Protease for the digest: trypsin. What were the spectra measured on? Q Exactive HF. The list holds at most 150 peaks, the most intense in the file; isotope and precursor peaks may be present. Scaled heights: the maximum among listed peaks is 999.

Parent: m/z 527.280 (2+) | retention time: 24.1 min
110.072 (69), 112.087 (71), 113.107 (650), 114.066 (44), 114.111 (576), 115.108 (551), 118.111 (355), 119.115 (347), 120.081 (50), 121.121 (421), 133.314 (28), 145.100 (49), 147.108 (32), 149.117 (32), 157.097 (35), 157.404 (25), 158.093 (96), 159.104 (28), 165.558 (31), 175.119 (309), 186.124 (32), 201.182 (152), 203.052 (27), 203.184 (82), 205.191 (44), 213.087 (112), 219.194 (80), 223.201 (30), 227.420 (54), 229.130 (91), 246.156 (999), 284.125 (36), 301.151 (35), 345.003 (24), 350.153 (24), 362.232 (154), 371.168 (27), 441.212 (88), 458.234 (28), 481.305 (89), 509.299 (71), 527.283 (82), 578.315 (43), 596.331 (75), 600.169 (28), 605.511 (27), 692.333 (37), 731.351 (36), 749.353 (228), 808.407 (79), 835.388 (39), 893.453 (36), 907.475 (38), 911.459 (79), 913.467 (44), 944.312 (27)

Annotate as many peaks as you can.
* 112.087 = imm. R-NH3
* 113.107 = reporter
* 114.111 = reporter
* 115.108 = reporter
* 118.111 = reporter
* 119.115 = reporter
* 121.121 = reporter
* 158.093 = y1-NH3
* 175.119 = y1
* 213.087 = internal-PD
* 229.130 = y2-NH3
* 246.156 = y2
* 284.125 = internal-PDA
* 362.232 = b1
* 441.212 = y4-NH3
* 458.234 = y4
* 481.305 = a2
* 509.299 = b2
* 527.283 = prec 2+
* 578.315 = b3-H2O
* 596.331 = b3
* 692.333 = y6
* 808.407 = b5

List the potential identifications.
#1 (itraq8)-GFSPDAR (highly likely)

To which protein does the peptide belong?
Parvalbumin (PVALB, A0A452FZA3), residues 70 to 76.

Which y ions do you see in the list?
y1, y2, y4 and y6.

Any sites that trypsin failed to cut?
Missed cleavages: none.

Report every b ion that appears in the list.
b1, b2, b3 and b5.